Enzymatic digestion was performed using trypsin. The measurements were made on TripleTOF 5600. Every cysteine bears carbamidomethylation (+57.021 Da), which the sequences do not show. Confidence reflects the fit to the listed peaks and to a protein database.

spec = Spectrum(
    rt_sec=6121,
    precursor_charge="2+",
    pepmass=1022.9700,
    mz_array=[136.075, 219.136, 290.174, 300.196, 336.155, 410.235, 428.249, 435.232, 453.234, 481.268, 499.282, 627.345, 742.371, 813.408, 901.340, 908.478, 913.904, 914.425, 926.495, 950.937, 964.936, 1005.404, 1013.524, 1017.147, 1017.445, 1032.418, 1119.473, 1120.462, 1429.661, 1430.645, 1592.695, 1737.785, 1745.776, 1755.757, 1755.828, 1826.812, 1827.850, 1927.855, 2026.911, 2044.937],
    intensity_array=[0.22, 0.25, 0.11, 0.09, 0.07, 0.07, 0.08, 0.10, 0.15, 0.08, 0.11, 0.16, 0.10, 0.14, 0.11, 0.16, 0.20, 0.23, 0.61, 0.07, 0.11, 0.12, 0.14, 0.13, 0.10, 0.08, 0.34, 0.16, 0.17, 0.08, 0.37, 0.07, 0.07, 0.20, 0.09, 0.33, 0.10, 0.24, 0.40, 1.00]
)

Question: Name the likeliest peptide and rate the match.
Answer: SIVGAAQDAISGDDEYYATV [almost certain]

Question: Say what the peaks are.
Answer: 136.075 [imm Y]; 219.136 [y2]; 290.174 [y3]; 300.196 [b3]; 336.155 [internal YAT]; 410.235 [b5-H2O]; 428.249 [b5]; 435.232 [y4-H2O]; 453.234 [y4]; 481.268 [b6-H2O]; 499.282 [b6]; 627.345 [b7]; 742.371 [b8]; 813.408 [b9]; 908.478 [b10-H2O]; 926.495 [b10]; 1013.524 [b11]; 1032.418 [y9]; 1429.661 [b15]; 1592.695 [b16]; 1737.785 [b17-H2O]; 1745.776 [y17]; 1755.757 [b17]; 1826.812 [b18]; 1927.855 [b19]; 2044.937 [precursor]

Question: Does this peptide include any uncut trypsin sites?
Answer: There are none.